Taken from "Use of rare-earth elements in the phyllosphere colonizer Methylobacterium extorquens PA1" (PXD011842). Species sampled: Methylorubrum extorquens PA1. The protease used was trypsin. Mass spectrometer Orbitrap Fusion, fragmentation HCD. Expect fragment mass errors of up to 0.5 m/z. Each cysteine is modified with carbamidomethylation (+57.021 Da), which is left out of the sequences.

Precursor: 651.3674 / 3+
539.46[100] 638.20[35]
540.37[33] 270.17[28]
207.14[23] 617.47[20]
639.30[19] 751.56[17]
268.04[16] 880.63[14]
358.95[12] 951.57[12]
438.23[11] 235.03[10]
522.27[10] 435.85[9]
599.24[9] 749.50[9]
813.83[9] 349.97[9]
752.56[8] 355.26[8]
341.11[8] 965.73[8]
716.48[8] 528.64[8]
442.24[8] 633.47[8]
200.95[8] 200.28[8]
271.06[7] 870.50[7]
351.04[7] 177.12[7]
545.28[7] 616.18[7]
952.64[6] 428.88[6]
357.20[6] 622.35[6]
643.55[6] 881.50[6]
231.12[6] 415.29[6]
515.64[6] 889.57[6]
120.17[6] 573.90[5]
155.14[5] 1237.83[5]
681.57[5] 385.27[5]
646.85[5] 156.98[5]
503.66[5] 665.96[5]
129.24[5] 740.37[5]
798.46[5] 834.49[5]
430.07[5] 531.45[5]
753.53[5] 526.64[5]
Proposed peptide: SFDPGIVATLAEIVPGLPR
Confidence: 0.99
PTMs: none
Elemental formula: C90H146N22O26
Matched intensity: 62%
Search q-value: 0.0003
Observed mass: 1951.080 Da
Order not shown by the fragments: S1-F2, D3-I6, A8-L10, L17-P18
Fragment annotation: y3 at 385.27 | y4 at 442.24 | y5 at 539.46 | y5++ at 270.17 | y6 at 638.20 | y7 at 751.56 | y8 at 880.63 | y9 at 951.57 | b2 at 235.03 | b6 at 617.47 | b7 at 716.48 | b7++ at 358.95 | b18++ at 889.57 | y5-NH3 at 522.27 | b6-H2O at 599.24 | b9-H2O at 870.50 | b9-H2O++ at 435.85 | a2 at 207.14 | b3 or b7-H2O++ at 349.97 | immonium F at 120.17 | y5 iso1 at 540.37 | y6 iso1 at 639.30 | y7 iso1 at 752.56 | y8 iso1 at 881.50 | y9 iso1 at 952.64